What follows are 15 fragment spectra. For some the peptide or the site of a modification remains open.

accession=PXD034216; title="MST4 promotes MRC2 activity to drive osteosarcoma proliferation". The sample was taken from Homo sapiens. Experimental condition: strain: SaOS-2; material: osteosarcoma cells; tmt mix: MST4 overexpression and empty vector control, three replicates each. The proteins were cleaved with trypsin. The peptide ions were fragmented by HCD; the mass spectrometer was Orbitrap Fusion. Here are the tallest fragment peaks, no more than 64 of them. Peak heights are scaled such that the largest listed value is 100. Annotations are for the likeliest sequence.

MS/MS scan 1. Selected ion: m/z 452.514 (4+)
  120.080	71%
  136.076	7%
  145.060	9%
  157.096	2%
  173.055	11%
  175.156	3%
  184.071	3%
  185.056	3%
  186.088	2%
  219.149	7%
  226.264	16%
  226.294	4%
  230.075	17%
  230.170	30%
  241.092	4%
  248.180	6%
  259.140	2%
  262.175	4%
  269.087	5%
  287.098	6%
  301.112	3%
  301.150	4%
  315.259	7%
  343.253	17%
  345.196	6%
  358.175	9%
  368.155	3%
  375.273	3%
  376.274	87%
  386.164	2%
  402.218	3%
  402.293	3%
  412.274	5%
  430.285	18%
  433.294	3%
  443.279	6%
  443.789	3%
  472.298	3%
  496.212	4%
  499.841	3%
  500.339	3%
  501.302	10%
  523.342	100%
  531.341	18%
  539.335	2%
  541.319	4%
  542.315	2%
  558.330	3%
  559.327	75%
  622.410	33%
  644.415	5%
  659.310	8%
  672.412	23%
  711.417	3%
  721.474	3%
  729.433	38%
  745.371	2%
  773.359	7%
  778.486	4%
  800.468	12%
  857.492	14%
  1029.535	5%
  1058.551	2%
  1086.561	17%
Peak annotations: y2 = 523.342, y1 = 376.274, b3 = 559.327, immonium F = 120.080, b5 = 729.433, y3 = 622.410, intact tag = 230.170, b4 = 672.412, b2 = 430.285, b10 = 1086.561, internal GN[Deamidated]G = 230.075, b1 = 343.253, b7 = 857.492, b6 = 800.468, internal GN[Deamidated] = 173.055, internal GN[Deamidated]-CO = 145.060, a1 = 315.259, internal GN[Deamidated]GG = 287.098, y12 4+ = 345.196, b2-H2O = 412.274, a4 = 644.415, b9 = 1029.535, y2 2+ = 262.175, b3-H2O = 541.319, b5-H2O = 711.417, y4 = 721.474, internal GAGN[Deamidated] = 301.112, a2 = 402.293, internal GAG = 186.088, internal GV = 157.096
Interpretation: [TMT6plex]-ISELGAGN[Deamidated]GGVVFK[TMT6plex]
Confidence: fairly confident, 90%
Taxon: Homo sapiens

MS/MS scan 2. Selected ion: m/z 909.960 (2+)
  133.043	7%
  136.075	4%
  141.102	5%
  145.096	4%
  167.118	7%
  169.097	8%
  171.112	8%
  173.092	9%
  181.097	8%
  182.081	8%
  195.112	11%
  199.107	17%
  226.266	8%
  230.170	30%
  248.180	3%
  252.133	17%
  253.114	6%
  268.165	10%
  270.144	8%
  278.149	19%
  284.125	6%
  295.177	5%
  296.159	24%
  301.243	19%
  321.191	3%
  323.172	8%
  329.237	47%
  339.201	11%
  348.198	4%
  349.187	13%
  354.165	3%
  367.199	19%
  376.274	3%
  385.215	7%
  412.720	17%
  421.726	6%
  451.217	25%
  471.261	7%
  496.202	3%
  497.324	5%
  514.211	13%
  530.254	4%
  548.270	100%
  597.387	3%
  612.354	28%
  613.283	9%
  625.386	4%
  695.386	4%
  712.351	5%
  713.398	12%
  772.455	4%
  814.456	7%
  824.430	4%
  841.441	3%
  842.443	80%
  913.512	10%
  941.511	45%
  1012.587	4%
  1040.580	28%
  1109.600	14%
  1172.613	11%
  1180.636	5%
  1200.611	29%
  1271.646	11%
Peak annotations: y5 = 548.270, b6 = 842.443, b1 = 329.237, b7 = 941.511, intact tag = 230.170, b9 = 1200.611, b4 = 612.354, b8 = 1040.580, y4 = 451.217, internal PPT = 296.159, a1 = 301.243, internal APPT = 367.199, internal PPT-H2O = 278.149, internal PT = 199.107, internal PTA-H2O = 252.133, internal PADTE = 514.211, b5 = 713.398, b10 = 1271.646, internal PP = 195.112, a9 = 1172.613, a7 = 913.512, internal PADTEV = 613.283, internal TA = 173.092, internal PTA = 270.144, internal PA = 169.097, y1 = 182.081, internal PT-CO = 171.112, internal PT-H2O = 181.097, immonium C(cam) = 133.043, internal PP-CO = 167.118, internal PAD = 284.125, y2 = 253.114, internal PA-CO = 141.102, b3 = 497.324, y5-H2O = 530.254, b5-H2O = 695.386, internal TA-CO = 145.096, immonium Y = 136.075, a8 = 1012.587, b6-H2O = 824.430, y3 = 354.165
Interpretation: [TMT6plex]-VPADTEVVC[Carbamidomethyl]APPTAY
Confidence: confident, 99%
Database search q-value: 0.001
Taxon: Homo sapiens

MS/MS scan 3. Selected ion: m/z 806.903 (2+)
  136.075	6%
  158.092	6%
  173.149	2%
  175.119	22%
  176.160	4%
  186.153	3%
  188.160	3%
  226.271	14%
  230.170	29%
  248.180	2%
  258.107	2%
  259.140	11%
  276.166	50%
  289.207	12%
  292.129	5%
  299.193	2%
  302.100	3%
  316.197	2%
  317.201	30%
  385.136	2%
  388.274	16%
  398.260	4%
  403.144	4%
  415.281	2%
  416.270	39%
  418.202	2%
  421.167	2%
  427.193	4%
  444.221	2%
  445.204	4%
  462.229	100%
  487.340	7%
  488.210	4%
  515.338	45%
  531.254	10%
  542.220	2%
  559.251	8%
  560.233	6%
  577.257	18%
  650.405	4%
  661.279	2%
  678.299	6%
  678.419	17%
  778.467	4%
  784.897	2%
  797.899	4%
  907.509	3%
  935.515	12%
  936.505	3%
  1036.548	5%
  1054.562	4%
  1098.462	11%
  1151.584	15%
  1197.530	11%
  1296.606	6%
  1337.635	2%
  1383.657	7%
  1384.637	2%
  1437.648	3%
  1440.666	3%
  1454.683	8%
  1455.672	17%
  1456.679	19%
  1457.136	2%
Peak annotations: y4 = 462.229, y2 = 276.166, b3 = 515.338, b2 = 416.270, b1 = 317.201, intact tag = 230.170, y1 = 175.119, y5 = 577.257, a2 = 388.274, b8 = 1151.584, a1 = 289.207, y9 = 1098.462, y2-NH3 = 259.140, y10 = 1197.530, y5-H2O = 559.251, a3 = 487.340, immonium Y = 136.075, y1-NH3 = 158.092, y5-NH3 = 560.233, y11 = 1296.606, y6 = 678.299, b7 = 1036.548, internal YQ = 292.129, y4-NH3 = 445.204, b2-H2O = 398.260, p-H2O 2+ = 797.899, internal ETN[Deamidated]G = 403.144, internal N[Deamidated]GE = 302.100, y4-H2O = 444.221, y6-NH3 = 661.279, b10 = 1337.635, internal QE = 258.107
Interpretation: [TMT6plex]-SVVYQETN[Deamidated]GETR
Confidence: confident, 99%
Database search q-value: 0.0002
Taxon: Homo sapiens

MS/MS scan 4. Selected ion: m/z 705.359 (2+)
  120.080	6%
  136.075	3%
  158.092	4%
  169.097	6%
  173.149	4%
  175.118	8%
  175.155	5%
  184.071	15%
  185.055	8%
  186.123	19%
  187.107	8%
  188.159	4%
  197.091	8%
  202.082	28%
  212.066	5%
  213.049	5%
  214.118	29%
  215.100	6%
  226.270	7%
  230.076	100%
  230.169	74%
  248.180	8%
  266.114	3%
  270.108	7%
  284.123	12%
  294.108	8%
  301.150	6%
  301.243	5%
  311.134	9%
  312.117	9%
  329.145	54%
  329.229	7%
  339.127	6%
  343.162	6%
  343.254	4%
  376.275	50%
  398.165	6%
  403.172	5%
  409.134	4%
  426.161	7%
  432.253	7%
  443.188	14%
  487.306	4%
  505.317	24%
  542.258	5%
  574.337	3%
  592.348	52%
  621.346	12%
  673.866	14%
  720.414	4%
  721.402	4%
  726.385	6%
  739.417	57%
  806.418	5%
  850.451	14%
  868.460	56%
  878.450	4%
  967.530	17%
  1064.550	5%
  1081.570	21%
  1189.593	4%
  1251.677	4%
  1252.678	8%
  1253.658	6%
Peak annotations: b2 = 230.076, intact tag = 230.169, y4 = 739.417, y5 = 868.460, b3 = 329.145, y3 = 592.348, y1 = 376.275, internal VN = 214.118, a2 = 202.082, y2 = 505.317, y7 = 1081.570, internal VN-CO = 186.123, y6 = 967.530, b4 = 443.188, y5-H2O = 850.451, b3-NH3 = 312.117, b3-H2O = 311.134, internal DV-CO = 187.107, b4-NH3 = 426.161, internal DV = 215.100, internal NVE = 343.162, immonium F = 120.080, a3 = 301.150, b2-H2O = 212.066, b5 = 542.258, b2-NH3 = 213.049, y7-NH3 = 1064.550, y2-H2O = 487.306, y4-H2O = 721.402, y3-H2O = 574.337
Interpretation: NDVNVEFSEK[TMT6plex]
Confidence: confident, 99%
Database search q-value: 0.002
Taxon: Homo sapiens

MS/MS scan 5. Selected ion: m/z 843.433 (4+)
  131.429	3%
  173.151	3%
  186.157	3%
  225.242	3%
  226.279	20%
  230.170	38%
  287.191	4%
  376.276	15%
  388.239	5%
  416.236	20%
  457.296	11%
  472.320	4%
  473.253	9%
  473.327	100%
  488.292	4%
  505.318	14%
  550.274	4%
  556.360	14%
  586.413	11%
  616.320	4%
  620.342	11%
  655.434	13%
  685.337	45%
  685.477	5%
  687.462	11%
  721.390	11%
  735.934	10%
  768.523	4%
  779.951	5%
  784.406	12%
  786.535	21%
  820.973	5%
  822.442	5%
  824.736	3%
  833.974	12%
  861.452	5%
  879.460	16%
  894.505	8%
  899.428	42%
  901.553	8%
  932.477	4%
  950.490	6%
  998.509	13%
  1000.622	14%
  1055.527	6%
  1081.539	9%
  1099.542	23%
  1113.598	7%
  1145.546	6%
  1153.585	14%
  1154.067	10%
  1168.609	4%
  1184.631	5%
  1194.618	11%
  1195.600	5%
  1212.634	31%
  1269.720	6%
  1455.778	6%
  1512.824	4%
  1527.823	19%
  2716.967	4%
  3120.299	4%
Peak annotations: intact tag = 230.170, y6 = 879.460, y1 = 376.276, y2 = 505.318, b16 2+ = 1153.585, b3 = 556.360, b4 = 655.434, y4 = 721.390, y3 = 620.342, b2 = 457.296, b9 2+ = 735.934, b12 2+ = 894.505, b8 = 1113.598, y7 = 950.490, y6-H2O = 861.452, y5 = 822.442, b5 = 768.523, y7-H2O = 932.477, y2-NH3 = 488.292
Interpretation: [TMT6plex]-NIVVIDDDK[TMT6plex]SETC[Carbamidomethyl]NEDLAGTTDEK[TMT6plex] with an M+2 precursor
Confidence: fairly confident, 95%
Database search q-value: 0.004
Taxon: Homo sapiens

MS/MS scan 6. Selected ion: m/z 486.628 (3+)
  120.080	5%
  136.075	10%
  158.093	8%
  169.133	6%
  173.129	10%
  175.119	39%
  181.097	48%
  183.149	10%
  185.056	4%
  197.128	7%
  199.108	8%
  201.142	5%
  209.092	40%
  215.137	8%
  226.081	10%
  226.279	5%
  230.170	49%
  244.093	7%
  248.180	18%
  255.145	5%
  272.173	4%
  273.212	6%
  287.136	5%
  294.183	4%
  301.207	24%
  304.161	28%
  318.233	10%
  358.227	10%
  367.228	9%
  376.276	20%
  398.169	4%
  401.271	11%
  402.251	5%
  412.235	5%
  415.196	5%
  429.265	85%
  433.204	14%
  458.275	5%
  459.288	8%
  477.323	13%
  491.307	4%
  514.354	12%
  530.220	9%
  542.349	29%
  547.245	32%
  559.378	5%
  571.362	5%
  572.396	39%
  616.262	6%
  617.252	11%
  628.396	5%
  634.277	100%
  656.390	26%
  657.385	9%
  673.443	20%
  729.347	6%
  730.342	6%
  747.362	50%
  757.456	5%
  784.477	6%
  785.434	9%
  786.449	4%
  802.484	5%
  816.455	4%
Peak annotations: b2 = 429.265, intact tag = 230.170, y3-H2O = 572.396, b3 = 542.349, b4 = 656.390, b1 = 301.207, y4 = 673.443, y1 = 376.276, y2 = 477.323, a3 = 514.354, a2 = 401.271, b5 = 785.434, y5-H2O = 784.477, a1 = 273.212, y5 = 802.484, a4 = 628.396, b2-NH3 = 412.235
Interpretation: [TMT6plex]-AQLNET[Dehydrated]LTK[TMT6plex]
Confidence: tentative, 50%
Runners-up: [TMT6plex]-AQLNETLT[Dehydrated]K[TMT6plex] [doubtful, 15%]; anything else [doubtful, 35%]
Too few site-determining ions to place the modification firmly.

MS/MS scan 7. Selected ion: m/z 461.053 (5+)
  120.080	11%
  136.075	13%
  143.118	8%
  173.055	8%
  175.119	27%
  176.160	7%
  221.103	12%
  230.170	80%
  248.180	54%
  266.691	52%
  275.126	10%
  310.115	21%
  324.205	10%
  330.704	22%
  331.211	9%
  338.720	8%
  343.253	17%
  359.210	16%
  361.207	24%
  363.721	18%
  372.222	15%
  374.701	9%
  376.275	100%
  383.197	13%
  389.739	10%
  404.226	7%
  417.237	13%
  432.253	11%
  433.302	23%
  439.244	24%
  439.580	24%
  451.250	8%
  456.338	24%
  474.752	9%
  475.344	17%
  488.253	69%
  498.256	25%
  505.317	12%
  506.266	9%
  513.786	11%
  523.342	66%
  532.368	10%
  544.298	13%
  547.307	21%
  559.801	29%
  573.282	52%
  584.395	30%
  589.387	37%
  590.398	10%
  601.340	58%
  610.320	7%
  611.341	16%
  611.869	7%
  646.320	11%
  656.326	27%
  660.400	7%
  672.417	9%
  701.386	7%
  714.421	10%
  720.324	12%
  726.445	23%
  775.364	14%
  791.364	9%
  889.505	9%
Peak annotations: y1 = 376.275, intact tag = 230.170, b2 = 488.253, b3 = 601.340, y3 2+ = 266.691, y4 = 589.387, y2 = 433.302, y5 = 726.445, y5 2+ = 363.721, b1 = 359.210, y8 2+ = 544.298, y6 2+ = 432.253, b4 = 714.421, y3 = 532.368, y13 3+ = 506.266, y12 2+ = 701.386
Interpretation: [TMT6plex]-EEILAN[Deamidated]GGSLSHHHGVGK[TMT6plex]
Confidence: fairly confident, 90%
Taxon: Homo sapiens

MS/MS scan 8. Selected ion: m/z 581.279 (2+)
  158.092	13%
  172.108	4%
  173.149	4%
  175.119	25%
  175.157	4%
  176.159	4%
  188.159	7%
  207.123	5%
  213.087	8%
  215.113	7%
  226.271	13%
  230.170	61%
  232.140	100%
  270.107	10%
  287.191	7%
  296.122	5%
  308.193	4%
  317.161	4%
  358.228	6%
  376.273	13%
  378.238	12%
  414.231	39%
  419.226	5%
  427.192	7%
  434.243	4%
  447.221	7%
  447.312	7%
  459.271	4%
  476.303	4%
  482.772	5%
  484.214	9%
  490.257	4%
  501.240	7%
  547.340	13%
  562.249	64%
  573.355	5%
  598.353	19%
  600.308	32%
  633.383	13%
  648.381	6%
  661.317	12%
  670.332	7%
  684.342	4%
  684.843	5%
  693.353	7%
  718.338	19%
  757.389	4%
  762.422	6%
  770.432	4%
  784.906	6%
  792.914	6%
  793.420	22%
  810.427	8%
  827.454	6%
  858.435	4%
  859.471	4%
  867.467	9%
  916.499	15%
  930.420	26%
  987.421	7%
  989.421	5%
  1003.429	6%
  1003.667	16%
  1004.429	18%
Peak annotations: y2 = 232.140, b3 = 562.249, intact tag = 230.170, y6 = 600.308, b7 = 930.420, y1 = 175.119, b5 = 718.338, y1-NH3 = 158.092, b4 = 661.317, internal GPD = 270.107, y5-NH3 = 484.214, internal PD = 213.087, b1 = 287.191, y4-NH3 = 427.192, y5 = 501.240, b2 = 447.221, y2-NH3 = 215.113, a2 = 419.226
Interpretation: [TMT6plex]-GC[Carbamidomethyl]DVGPDGR
Confidence: confident, 99%
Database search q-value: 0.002
Taxon: Homo sapiens

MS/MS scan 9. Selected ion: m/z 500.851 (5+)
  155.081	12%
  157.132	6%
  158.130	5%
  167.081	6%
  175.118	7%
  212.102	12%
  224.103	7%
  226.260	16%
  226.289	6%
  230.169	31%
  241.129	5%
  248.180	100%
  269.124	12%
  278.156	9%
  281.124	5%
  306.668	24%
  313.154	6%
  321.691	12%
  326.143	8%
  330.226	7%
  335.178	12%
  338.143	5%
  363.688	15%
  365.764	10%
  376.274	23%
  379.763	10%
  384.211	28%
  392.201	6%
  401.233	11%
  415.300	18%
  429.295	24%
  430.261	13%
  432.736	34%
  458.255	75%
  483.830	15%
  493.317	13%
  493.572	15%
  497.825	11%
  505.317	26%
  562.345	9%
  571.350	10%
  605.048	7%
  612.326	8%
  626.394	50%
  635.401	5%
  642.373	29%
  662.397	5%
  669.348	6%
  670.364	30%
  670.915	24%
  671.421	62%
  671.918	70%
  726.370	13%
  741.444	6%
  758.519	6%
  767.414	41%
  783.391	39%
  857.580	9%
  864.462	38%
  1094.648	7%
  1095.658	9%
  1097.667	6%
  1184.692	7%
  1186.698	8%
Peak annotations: b4 = 458.255, y9 = 767.414, b9 = 783.391, y10 = 864.462, y10 2+ = 432.736, intact tag = 230.169, y8 = 670.364, y9 2+ = 384.211, b8 = 726.370, a4 = 430.261, internal GGGP = 269.124, internal GGP = 212.102, b3 = 401.233, internal PGGGG = 326.143, b6 = 612.326, y1 = 175.118, b7 = 669.348
Interpretation: [TMT6plex]-GGGGPGGGGPGGGSAGGPSQPPGGGGPGIR with an M+1 precursor
Confidence: fairly confident, 90%
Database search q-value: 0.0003
Taxon: Homo sapiens

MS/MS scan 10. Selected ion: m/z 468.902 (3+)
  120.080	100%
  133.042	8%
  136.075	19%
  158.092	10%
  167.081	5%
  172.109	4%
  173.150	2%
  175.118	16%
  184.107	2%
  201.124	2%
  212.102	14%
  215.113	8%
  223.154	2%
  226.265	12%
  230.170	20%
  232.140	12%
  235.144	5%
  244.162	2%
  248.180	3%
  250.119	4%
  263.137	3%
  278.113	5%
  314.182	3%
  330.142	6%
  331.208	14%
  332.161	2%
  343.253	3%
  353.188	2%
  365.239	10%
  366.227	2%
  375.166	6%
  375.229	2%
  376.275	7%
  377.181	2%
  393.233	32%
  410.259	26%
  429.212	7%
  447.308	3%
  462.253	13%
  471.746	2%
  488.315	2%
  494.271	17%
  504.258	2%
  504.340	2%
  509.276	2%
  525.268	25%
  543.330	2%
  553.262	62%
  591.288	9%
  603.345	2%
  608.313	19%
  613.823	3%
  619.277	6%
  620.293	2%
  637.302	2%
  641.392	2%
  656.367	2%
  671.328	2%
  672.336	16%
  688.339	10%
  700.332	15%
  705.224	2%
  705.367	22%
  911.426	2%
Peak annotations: immonium F = 120.080, b2 = 553.262, b1 = 393.233, a2 = 525.268, y6 = 705.367, intact tag = 230.170, y5 = 608.313, immonium Y = 136.075, y4 = 494.271, y1 = 175.118, a3 = 672.336, b3 = 700.332, y3 = 331.208, internal PN = 212.102, y2 = 232.140, y6-NH3 = 688.339, y1-NH3 = 158.092, a1 = 365.239, y5-NH3 = 591.288, y2-NH3 = 215.113, immonium C(cam) = 133.042, internal PNY = 375.166, internal YV-CO = 235.144, internal NY = 278.113, internal NY-CO = 250.119, y3-NH3 = 314.182, internal YV = 263.137, internal PN-CO = 184.107, y6 2+ = 353.188, b5 = 911.426, internal NYV = 377.181
Interpretation: [TMT6plex]-YC[Carbamidomethyl]FPNYVGR
Confidence: confident, 99%
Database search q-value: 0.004

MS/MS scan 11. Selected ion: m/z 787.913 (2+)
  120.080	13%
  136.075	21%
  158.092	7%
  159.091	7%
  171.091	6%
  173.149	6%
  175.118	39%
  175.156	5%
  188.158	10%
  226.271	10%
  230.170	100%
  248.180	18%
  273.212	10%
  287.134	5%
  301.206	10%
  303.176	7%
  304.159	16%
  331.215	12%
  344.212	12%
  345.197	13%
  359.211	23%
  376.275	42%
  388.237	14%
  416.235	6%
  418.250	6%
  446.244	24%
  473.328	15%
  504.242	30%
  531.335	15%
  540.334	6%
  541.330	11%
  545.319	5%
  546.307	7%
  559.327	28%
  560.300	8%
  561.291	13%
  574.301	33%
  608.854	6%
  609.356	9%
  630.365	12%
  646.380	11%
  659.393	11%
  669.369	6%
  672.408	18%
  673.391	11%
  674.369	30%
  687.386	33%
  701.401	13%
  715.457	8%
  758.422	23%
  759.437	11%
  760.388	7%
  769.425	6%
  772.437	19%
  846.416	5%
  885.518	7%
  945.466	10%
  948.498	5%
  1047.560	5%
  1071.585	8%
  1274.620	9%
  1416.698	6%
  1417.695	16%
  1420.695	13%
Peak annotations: intact tag = 230.170, y1 = 175.118, y4 = 504.242, b6 = 772.437, y2 = 304.159, a3 = 473.328, b2 = 388.237, b5 = 701.401, b4 = 630.365, a1 = 273.212, y9 = 945.466, b1 = 301.206, y12 = 1274.620, b9 = 1071.585, y1-NH3 = 158.092, b7 = 885.518, y2-NH3 = 287.134
Interpretation: [TMT6plex]-ASLEAAIADAEQ[Deamidated]R
Confidence: confident, 99%
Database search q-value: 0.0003
Taxon: Homo sapiens

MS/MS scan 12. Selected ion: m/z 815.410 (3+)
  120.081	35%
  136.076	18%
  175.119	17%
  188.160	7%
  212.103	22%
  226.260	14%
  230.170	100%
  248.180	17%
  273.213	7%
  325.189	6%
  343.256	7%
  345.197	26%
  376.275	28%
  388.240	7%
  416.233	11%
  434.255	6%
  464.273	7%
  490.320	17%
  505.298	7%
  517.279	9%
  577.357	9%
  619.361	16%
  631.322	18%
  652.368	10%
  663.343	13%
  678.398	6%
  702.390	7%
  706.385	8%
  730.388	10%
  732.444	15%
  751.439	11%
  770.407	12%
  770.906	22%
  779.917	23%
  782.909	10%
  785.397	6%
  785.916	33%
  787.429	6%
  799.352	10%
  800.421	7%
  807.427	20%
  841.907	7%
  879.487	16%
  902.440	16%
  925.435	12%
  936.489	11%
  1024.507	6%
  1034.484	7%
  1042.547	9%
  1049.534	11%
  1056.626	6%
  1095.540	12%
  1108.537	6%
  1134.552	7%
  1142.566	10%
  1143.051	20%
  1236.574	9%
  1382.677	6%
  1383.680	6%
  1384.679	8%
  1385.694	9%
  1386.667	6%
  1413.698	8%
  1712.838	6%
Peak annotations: intact tag = 230.170, immonium F = 120.081, immonium Y = 136.076, y1 = 175.119, y6 = 663.343, y8 = 925.435, y10 = 1095.540, b6 = 936.489, b3 = 577.357, b9 = 1236.574, b2 = 464.273, a1 = 273.213, b7-NH3 = 1034.484, b4 = 678.398, b8 = 1108.537, y9 = 1024.507
Interpretation: [TMT6plex]-AYLTEEN[Deamidated]GQIAVFDATNTTR
Confidence: confident, 98%
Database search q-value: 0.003
Taxon: Homo sapiens

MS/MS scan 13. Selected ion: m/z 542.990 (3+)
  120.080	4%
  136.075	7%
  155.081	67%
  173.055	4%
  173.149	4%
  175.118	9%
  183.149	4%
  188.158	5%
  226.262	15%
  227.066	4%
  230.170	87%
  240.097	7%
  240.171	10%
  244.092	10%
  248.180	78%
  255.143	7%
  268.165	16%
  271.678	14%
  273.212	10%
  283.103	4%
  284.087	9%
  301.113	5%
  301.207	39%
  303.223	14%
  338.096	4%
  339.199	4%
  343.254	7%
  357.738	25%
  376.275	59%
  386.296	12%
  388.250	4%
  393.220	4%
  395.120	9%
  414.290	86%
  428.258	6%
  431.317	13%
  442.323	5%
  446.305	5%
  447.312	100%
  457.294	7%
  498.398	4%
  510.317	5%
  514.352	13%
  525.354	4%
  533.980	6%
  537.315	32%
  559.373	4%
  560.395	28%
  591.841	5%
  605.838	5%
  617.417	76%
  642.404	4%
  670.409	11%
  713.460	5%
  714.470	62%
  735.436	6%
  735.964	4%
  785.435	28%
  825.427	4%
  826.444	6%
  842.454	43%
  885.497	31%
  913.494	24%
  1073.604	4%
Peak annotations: y2 = 447.312, intact tag = 230.170, b2 = 414.290, y4 = 617.417, internal PG = 155.081, y5 = 714.470, y1 = 376.275, b6 = 842.454, b1 = 301.207, p-NH3 3+ = 537.315, a7 = 885.497, b5 = 785.435, y3 = 560.395, y5 2+ = 357.738, b7 = 913.494, internal PGI = 268.165, a3 = 514.352, a2 = 386.296, b4 = 670.409, a1 = 273.212, internal QN[Deamidated] = 244.092, internal QN[Deamidated]G = 301.113, internal APGI = 339.199, b6-NH3 = 825.427, internal N[Deamidated]G = 173.055
Interpretation: [TMT6plex]-ALQQN[Deamidated]GAPGIAK[TMT6plex]
Confidence: confident, 99%
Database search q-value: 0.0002
Taxon: Homo sapiens

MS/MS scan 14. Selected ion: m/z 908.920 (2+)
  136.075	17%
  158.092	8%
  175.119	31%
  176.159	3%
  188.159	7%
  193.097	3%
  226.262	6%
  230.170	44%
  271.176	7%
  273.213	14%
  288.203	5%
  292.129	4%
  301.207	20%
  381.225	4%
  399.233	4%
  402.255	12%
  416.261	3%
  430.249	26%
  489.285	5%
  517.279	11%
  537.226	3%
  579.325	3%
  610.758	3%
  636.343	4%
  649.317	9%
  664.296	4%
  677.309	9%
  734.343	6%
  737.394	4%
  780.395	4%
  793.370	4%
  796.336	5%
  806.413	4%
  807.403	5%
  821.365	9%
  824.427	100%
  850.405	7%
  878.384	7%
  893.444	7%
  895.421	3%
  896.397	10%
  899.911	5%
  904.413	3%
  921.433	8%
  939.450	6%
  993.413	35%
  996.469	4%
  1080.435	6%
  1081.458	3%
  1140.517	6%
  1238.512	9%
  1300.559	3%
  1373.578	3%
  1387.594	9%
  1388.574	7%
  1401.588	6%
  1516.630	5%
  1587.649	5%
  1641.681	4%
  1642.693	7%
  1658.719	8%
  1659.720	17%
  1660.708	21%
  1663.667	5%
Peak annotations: y7 = 824.427, intact tag = 230.170, b8 = 993.413, y1 = 175.119, b2 = 430.249, b1 = 301.207, immonium Y = 136.075, a1 = 273.213, a2 = 402.255, b3 = 517.279, b11 = 1238.512, a4 = 649.317, b4 = 677.309, y13 = 1387.594, b6 = 821.365, y1-NH3 = 158.092, y8-H2O = 921.433, b14 = 1642.693, b7 = 878.384, y2-NH3 = 271.176, y8 = 939.450, b9 = 1080.435, b5 = 734.343, y11 = 1140.517, b12 = 1401.588, y2 = 288.203, y14 = 1516.630, y7-NH3 = 807.403, a3 = 489.285, p-H2O 2+ = 899.911, y9 = 996.469, y5 = 636.343, a6 = 793.370, internal YQ = 292.129, y3-NH3 = 399.233, y7-H2O = 806.413, y6 = 737.394, y12 = 1300.559, y4 = 579.325, a12 = 1373.578, y3 = 416.261
Interpretation: [TMT6plex]-AESC[Carbamidomethyl]GSGN[Deamidated]STGYQIR
Confidence: confident, 99%
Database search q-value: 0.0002
Taxon: Homo sapiens

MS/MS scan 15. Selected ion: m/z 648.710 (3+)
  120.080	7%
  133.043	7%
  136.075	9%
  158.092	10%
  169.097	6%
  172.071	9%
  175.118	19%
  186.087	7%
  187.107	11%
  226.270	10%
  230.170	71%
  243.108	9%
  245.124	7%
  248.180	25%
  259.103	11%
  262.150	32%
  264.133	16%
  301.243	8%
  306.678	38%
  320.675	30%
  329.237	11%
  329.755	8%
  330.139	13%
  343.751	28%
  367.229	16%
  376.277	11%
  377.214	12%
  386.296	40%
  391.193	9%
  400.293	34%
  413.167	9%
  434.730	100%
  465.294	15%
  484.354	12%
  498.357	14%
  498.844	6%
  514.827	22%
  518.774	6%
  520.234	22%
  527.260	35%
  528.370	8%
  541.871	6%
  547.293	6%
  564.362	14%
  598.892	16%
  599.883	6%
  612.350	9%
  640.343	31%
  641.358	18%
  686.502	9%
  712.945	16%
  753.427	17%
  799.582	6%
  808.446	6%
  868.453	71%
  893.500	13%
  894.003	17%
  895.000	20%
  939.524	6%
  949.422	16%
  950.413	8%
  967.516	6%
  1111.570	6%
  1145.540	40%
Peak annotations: b5 2+ = 434.730, intact tag = 230.170, b5 = 868.453, b2 = 527.260, b3 = 640.343, b3 2+ = 320.675, y1 = 175.118, b4 = 753.427, b2 2+ = 264.133, b1 = 367.229, internal SGNA = 330.139, b4 2+ = 377.214, internal SGN = 259.103, y1-NH3 = 158.092, a3 = 612.350, internal GNA = 243.108, immonium C(cam) = 133.043, b6 = 967.516, b7-H2O 2+ = 518.774, a6 = 939.524, b8 = 1111.570
Interpretation: [TMT6plex]-HC[Carbamidomethyl]ILDVSGNAIK[TMT6plex]R with an M+3 precursor
Confidence: confident, 99%